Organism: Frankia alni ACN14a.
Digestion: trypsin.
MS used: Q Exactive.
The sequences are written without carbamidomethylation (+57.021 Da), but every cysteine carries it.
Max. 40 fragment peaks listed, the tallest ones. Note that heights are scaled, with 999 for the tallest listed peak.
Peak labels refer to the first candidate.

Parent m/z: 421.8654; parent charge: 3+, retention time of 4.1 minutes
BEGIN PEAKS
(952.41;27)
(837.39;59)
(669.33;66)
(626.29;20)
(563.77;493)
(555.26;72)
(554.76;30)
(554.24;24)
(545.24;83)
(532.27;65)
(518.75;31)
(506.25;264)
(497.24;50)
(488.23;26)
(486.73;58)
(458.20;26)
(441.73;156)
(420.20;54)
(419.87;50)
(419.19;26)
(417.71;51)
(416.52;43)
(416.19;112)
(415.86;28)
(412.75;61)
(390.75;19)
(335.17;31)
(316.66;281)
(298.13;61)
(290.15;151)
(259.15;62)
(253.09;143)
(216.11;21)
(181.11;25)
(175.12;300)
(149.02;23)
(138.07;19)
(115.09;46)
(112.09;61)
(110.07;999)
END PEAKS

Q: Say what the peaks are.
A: y1 (175.12), y2 (290.15), y3 (419.19), y4 (532.27), y5 (669.33), y5^2+ (335.17), y7^2+ (441.73), y8^2+ (506.25), y9^2+ (563.77), b2 (253.09), b5^2+ (298.13), b9^2+ (545.24), y8-H2O^2+ (497.24), y9-H2O^2+ (554.76), y9-NH3^2+ (555.26), precursor-H2O^3+ (415.86), precursor-NH3^3+ (416.19), DEGR internal (458.20), immonium H (110.07), immonium R-NH3 (112.09)

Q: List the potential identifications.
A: {"HDEGRHLEDR": 0.99}

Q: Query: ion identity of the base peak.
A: What appears at m/z 110.07 is immonium H, namely the immonium ion of histidine.

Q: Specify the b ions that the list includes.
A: b2, b5 and b9.

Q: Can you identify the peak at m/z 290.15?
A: Peak at m/z 290.15, assigned y2: the last 2 residues (DR), charge 1+.